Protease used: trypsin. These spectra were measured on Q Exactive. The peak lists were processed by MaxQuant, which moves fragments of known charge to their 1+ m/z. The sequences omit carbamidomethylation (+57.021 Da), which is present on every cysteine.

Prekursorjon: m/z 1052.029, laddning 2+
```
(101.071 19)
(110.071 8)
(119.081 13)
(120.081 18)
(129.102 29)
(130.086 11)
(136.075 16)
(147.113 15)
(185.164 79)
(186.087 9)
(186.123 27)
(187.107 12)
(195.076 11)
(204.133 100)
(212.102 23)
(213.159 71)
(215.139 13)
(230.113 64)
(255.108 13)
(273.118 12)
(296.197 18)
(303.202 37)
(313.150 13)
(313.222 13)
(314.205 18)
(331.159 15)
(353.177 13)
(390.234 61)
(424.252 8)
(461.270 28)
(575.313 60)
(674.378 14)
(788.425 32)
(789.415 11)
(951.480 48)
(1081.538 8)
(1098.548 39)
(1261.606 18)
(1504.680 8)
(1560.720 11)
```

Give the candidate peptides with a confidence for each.
VLTQTGNQYFYNVNASVGK
Match confidence: 99%

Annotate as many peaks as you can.
101.071 [Imm-Q], 120.081 [Imm-F], 129.102 [y1-H2O], 130.086 [y1-NH3], 136.075 [Imm-Y], 147.113 [y1], 185.164 [a2], 186.087 [internal NA], 186.123 [y2-H2O], 187.107 [y2-NH3], 204.133 [y2], 212.102 [internal TQ-H2O], 213.159 [b2], 215.139 [internal LT], 230.113 [internal TQ], 255.108 [internal TGN-H2O], 273.118 [internal TGN], 296.197 [b3-H2O], 303.202 [y3], 313.150 [internal TQT-H2O], 314.205 [b3], 331.159 [internal TQT], 390.234 [y4], 424.252 [b4-H2O], 461.270 [y5], 575.313 [y6], 674.378 [y7], 788.425 [y8], 951.480 [y9], 1081.538 [y10-NH3], 1098.548 [y10], 1261.606 [y11], 1560.720 [y14]

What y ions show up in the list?
y1, y2, y3, y4, y5, y6, y7, y8, y9, y10, y11 and y14.

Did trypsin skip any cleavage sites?
None.

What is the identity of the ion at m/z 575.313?
The m/z 575.313 peak is y6, meaning the last 6 residues (NASVGK), charge 1+.

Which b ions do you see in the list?
b2 and b3.